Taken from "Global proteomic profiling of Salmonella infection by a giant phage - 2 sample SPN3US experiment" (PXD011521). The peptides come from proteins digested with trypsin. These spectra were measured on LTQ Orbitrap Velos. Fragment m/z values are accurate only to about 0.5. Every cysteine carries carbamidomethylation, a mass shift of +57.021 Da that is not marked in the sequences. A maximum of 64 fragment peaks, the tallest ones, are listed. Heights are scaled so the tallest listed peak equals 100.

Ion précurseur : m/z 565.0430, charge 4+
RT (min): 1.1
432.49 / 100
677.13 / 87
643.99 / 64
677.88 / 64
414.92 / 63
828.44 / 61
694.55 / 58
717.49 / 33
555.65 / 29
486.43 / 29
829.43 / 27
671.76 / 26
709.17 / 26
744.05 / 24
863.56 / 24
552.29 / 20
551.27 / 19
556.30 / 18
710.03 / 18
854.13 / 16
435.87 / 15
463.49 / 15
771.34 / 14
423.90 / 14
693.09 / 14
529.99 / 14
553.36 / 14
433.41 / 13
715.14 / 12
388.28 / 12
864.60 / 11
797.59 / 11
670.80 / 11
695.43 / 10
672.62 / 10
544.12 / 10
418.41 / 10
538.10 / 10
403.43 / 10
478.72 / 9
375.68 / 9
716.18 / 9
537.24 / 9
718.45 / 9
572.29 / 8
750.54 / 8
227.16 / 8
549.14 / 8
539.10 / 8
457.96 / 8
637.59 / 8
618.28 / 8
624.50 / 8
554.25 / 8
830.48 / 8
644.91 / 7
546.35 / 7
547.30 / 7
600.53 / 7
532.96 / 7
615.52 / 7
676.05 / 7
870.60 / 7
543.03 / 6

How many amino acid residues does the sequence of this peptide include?
It has 21 residues.

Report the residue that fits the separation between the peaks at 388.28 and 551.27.
The difference is 162.99, which corresponds to tyrosine (Y), residue mass 163.06.

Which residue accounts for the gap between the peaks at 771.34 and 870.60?
They sit 99.26 apart, and that matches valine (V) (residue mass 99.07).

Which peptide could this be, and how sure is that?
  IDETIAQVTGSAHVGNLYVNR (prob. 0.99)

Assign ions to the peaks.
y3 +VNR = 388.28 | y4 +Y = 551.27 | y7(2+) +GNL = 418.41 | y11(2+) = 615.52 | y12(2+) +G = 643.99 | y13(2+) +T = 694.55 | y13(3+) = 463.49 | y14(2+) +V = 744.05 | y17(3+) +IAQ = 600.53 | y19(3+) +ET = 677.13 | b5 = 572.29 | b7 +AQ = 771.34 | b8 +V = 870.60 | b16(2+) = 797.59 | b17(2+) +L = 854.13

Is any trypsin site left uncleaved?
No site was missed.

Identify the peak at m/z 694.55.
Ion y13(2+) is the peak at m/z 694.55: the last 13 residues (TGSAHVGNLYVNR), charge 2+.

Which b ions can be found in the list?
b5, b7, b8, b16 and b17.